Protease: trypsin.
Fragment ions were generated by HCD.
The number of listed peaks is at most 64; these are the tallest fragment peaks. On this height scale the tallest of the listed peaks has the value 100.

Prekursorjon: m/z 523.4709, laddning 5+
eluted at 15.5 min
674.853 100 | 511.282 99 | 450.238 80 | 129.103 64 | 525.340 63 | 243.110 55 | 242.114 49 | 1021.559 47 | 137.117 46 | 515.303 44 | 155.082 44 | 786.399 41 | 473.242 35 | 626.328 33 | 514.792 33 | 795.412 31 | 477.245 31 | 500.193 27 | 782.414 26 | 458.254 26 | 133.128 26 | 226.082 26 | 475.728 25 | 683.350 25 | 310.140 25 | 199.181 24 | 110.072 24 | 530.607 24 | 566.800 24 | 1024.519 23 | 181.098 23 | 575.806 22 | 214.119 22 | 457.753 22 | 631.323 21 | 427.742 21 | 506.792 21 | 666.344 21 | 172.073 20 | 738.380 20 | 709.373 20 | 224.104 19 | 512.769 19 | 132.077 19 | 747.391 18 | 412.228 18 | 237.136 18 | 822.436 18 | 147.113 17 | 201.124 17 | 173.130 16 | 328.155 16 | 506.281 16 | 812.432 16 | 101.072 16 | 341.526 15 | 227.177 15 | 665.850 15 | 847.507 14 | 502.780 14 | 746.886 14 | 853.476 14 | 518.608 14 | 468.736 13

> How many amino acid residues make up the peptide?
The peptide has 25 residues.

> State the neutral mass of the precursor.
A neutral mass of 2612.318 Da follows from (m/z − 1.00728) × 5.

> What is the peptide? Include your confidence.
NQKPSQVNGAPGSPTEPAGQKQHQK (confident)

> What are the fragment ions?
y1 (147.113), y3 (412.228), y7 (853.476), y9 (1021.559), y9++ (511.282), y10++ (575.806), y11++ (626.328), y12++ (674.853), y12+++ (450.238), y14++ (746.886), y15++ (795.412), y15+++ (530.607), b2 (243.110), b6 (683.350), b7 (782.414), b9++ (477.245), b10 (1024.519), b10++ (512.769), y1-H2O (129.103), y10-H2O++ (566.800), y12-H2O++ (665.850), y12-NH3++ (666.344), y13-H2O++ (709.373), y15-H2O++ (786.399), b2-NH3 (226.082), b9-NH3++ (468.736), internal PG (155.082), internal NG (172.073), internal VN (214.119), internal PGS-H2O (224.104), internal PGS (242.114), internal PTE-H2O (310.140), internal PTE (328.155), Imm-Q (101.072), Imm-H (110.072), y14++ iso1 (747.391)

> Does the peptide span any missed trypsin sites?
1, namely after K21.

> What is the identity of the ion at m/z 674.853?
At m/z 674.853: y12++, corresponding to the last 12 residues (PTEPAGQKQHQK), charge 2+.